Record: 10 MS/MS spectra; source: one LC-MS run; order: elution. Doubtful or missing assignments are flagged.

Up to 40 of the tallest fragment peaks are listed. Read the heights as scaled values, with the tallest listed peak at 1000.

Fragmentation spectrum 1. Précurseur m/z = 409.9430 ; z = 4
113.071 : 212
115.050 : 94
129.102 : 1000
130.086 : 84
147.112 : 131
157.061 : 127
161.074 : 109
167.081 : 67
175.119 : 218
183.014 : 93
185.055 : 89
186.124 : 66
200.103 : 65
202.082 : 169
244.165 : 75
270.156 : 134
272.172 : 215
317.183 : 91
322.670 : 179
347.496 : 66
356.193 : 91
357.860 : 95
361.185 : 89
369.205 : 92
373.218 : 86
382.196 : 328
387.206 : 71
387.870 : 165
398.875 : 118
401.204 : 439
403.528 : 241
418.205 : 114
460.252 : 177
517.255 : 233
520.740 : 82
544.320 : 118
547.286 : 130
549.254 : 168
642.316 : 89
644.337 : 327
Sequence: no confident match

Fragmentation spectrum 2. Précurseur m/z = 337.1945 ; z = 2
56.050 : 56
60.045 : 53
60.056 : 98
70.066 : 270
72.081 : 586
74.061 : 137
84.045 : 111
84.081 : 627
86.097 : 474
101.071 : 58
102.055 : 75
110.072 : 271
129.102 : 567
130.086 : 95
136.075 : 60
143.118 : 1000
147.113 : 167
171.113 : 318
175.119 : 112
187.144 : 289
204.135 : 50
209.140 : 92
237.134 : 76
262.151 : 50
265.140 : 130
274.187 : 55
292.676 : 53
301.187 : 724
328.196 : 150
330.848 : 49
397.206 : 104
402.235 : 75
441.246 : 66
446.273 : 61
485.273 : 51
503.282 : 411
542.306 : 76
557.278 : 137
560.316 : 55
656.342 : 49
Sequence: AVTTPGK, fairly confident
Cleavages seen: 5 of 6
Fragment matches:
70.066 immonium P
72.081 immonium V
74.061 immonium T
84.081 immonium K-NH3
129.102 y1-H2O
130.086 y1-NH3
143.118 a2
147.113 y1
171.113 b2
204.135 y2
292.676 y6-H2O^2
301.187 y3
328.196 precursor-H2O^2
402.235 y4
485.273 y5-H2O
503.282 y5

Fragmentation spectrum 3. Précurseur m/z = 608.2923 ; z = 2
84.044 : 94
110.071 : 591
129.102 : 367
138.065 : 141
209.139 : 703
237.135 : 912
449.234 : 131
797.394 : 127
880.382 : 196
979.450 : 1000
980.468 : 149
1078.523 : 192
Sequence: HVVC[Carbamidomethyl]AAETGSGK, fairly confident
Cleavages seen: 4 of 11
Fragment matches:
84.044 immonium E-H2O
110.071 immonium H
129.102 y1-H2O
209.139 a2
237.135 b2
449.234 y5
880.382 y9
979.450 y10
1078.523 y11

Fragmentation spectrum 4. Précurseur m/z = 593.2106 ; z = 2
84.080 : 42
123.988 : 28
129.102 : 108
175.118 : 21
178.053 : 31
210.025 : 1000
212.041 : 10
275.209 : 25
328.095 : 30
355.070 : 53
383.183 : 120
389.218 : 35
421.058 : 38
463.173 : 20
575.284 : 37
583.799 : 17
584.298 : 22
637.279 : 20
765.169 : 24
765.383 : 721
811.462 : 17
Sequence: not identified

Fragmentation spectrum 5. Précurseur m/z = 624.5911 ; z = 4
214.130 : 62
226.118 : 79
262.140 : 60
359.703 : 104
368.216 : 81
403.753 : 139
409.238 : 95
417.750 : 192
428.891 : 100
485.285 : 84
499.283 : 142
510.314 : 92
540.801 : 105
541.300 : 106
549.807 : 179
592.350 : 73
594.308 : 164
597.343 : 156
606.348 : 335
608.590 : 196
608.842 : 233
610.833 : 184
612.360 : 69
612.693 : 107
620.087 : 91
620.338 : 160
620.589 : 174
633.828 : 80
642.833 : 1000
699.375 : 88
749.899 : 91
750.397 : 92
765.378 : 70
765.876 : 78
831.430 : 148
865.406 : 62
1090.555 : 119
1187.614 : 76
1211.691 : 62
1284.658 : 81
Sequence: not identified

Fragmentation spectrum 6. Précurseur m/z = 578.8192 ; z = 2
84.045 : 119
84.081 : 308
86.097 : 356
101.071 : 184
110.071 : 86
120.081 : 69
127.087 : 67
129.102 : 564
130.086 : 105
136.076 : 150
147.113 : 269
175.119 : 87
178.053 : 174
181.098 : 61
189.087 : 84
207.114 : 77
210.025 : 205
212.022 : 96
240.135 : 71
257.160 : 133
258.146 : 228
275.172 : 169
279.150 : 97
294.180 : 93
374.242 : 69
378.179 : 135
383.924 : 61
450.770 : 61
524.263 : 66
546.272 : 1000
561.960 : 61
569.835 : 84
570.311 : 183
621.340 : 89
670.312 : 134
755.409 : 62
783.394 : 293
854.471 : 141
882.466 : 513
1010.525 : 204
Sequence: [Acetyl]-VDREQLVQK, fairly confident
Cleavages seen: 5 of 8
Fragment matches:
84.045 immonium E-H2O
84.081 immonium K-NH3
86.097 immonium L/I
101.071 immonium Q
129.102 y1-H2O
130.086 y1-NH3
147.113 y1
257.160 y2-H2O
258.146 y2-NH3
275.172 y2
374.242 y3
450.770 y7^2
570.311 precursor-NH3^2
670.312 b5
755.409 a6
783.394 b6
854.471 a7
882.466 b7
1010.525 b8

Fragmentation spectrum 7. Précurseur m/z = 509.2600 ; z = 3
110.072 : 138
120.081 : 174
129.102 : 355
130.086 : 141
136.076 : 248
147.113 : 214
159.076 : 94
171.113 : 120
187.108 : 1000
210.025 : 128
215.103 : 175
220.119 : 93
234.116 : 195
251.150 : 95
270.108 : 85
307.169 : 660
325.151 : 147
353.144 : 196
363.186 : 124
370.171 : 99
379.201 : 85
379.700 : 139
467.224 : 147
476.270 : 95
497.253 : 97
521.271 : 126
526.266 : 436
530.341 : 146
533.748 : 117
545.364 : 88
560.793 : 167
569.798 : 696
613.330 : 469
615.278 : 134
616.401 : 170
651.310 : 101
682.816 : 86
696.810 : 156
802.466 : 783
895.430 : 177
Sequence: no peptide assigned

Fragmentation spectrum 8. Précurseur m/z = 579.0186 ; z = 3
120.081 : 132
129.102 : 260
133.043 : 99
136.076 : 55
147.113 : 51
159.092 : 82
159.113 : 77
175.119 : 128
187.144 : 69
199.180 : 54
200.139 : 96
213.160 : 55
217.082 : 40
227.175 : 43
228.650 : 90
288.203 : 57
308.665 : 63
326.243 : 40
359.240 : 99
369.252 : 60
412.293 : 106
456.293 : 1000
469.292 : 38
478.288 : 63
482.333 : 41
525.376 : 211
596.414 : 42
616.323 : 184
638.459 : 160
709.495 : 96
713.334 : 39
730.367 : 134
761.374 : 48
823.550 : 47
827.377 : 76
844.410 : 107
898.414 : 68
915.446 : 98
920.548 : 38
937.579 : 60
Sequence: none found

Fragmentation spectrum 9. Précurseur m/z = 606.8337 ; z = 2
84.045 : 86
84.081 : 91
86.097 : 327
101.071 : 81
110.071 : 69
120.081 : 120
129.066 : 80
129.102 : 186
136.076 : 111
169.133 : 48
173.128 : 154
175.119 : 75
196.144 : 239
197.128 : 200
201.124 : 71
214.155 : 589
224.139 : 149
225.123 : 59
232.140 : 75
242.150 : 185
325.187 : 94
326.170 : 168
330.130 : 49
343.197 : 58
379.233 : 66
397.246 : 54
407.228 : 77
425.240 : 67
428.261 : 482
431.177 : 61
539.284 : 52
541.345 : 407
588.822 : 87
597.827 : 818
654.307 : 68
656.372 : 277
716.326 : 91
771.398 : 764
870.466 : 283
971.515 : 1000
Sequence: unassigned

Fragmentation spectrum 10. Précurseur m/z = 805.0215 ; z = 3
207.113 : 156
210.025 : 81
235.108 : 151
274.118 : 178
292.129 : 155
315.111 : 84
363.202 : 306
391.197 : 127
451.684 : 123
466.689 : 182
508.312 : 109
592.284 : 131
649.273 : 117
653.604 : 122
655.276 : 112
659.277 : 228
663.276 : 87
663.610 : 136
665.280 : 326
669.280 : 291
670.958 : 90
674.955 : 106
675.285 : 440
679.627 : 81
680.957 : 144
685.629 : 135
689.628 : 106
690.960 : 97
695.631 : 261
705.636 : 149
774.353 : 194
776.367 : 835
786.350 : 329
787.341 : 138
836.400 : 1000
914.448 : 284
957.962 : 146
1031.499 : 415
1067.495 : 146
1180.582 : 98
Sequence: unassigned

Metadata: In terms of species, the sample is from Homo sapiens. Conditions of this sample: strain: HEK-293T; material: cells. Enzyme used for proteolysis: trypsin. The spectra come from Q Exactive, and fragmentation was by HCD.